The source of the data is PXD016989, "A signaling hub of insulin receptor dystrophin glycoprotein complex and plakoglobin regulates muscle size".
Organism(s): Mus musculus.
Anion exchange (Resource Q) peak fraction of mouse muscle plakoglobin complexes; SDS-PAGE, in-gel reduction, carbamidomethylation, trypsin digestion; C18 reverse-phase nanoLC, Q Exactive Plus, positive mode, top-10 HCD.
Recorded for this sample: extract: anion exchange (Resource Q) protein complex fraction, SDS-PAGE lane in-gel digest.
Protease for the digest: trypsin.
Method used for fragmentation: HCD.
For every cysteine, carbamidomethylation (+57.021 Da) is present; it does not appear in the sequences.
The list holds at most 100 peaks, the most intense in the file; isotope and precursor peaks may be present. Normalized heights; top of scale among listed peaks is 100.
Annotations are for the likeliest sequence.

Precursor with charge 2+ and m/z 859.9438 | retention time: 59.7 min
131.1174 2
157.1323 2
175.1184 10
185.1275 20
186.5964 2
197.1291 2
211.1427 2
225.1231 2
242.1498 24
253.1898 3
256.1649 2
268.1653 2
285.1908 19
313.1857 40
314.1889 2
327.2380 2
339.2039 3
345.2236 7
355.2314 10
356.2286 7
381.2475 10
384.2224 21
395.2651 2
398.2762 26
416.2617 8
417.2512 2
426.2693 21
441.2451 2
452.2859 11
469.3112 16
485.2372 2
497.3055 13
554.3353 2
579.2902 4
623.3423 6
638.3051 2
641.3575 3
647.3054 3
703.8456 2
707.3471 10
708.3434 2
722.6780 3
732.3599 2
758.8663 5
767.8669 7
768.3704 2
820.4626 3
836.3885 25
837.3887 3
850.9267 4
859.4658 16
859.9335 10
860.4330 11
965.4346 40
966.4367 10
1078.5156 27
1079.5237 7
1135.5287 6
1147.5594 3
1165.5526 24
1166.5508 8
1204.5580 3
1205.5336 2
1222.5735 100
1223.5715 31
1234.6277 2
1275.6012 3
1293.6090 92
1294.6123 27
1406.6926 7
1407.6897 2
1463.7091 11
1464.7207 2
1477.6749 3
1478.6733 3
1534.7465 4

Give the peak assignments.
157.1323	a2
175.1184	y1
185.1275	b2
242.1498	int. AGL
256.1649	b3
285.1908	a4
313.1857	b4
314.1889	b4 isotope
345.2236	y3
398.2762	a5
416.2617	y4
426.2693	b5
469.3112	a6
497.3055	b6
579.2902	y5
623.3423	b8-H2O
638.3051	y12-H2O 2+
641.3575	b8
647.3054	y12 2+
703.8456	y13 2+
707.3471	y6
732.3599	y14 2+
758.8663	y15-H2O 2+
836.3885	y7
837.3887	y7 isotope
850.9267	parent-H2O 2+
859.9335	parent 2+
860.4330	parent 2+ isotope
965.4346	y8
966.4367	y8 isotope
1078.5156	y9
1079.5237	y9 isotope
1165.5526	y10
1166.5508	y10 isotope
1204.5580	y11-H2O
1205.5336	y11-NH3
1222.5735	y11
1223.5715	y11 isotope
1275.6012	y12-H2O
1293.6090	y12
1294.6123	y12 isotope
1406.6926	y13
1407.6897	y13 isotope
1463.7091	y14
1464.7207	y14 isotope
1534.7465	y15

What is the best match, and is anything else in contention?
LAAGLAGSLEEQM[Dioxidation]AGLR
ID confidence: high

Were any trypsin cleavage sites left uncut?
Count: 0.

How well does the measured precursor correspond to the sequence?
The calculated value is m/z 859.9407, and the resulting error is +3.6 ppm.

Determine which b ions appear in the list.
b2, b3, b4, b5, b6 and b8.